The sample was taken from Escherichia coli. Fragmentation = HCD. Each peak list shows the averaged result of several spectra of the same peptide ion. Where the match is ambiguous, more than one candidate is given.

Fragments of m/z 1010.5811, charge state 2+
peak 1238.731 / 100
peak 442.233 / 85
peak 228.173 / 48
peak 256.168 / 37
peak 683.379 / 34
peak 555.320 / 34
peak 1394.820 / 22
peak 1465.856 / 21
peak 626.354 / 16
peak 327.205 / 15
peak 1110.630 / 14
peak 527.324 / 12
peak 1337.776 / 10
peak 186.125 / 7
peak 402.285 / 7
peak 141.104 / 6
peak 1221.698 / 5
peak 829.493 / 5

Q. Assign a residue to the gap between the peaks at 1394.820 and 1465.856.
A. The residue mass of alanine (A) is 71.037, which matches the gap of 71.036.

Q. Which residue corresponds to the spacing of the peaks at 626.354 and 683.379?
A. Spacing 57.025 -> glycine (G), residue mass 57.021.

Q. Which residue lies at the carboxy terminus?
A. Lysine, K.

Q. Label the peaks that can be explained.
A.
402.285: y3 +VRK
829.493: y7
1238.731: y11
1394.820: y13 +GV
1465.856: y14 +A
256.168: b2 +[+57.0215]-VV
327.205: b3 +A
442.233: b4 +D
555.320: b5 +I
626.354: b6 +A
683.379: b7 +G
1221.698: y11-NH3
228.173: a2
527.324: a5

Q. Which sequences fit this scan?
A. [+57.0215]-VVADIAGVPAQINIAEVRK (prob. 99%)